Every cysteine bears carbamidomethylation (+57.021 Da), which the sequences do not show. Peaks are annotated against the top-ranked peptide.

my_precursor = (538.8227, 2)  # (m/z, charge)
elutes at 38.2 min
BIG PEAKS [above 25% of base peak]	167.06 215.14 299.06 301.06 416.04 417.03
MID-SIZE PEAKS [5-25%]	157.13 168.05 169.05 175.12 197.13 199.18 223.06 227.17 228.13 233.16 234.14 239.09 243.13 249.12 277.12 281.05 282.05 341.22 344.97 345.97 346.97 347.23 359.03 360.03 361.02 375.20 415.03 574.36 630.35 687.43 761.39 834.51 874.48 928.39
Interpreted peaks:
234.14  y2 +SK
347.23  y3 +I
574.36  y5 +NI
687.43  y6 +L
834.51  y7 +F
243.13  b2 +EL
215.14  a2
Rank 1: ELFLNIISK, probability 0.90 or EIFLNIISK, probability 0.05
The I/L forms fit the peaks equally well.
PTMs: none
Theoretical neutral mass: 1075.6277 Da
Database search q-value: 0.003
Order not fixed by the main ion series: E1-L2, N5-I6, S8-K9

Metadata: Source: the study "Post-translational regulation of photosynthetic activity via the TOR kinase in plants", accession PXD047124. Sample origin: Nicotiana benthamiana. Experimental condition: material: leaf; treatment: biotin labelling; time: 2 h; extract: streptavidin enrichment of biotinylated proteins. Proteolysis was carried out with trypsin. The spectra come from Q Exactive, and fragmentation was by HCD.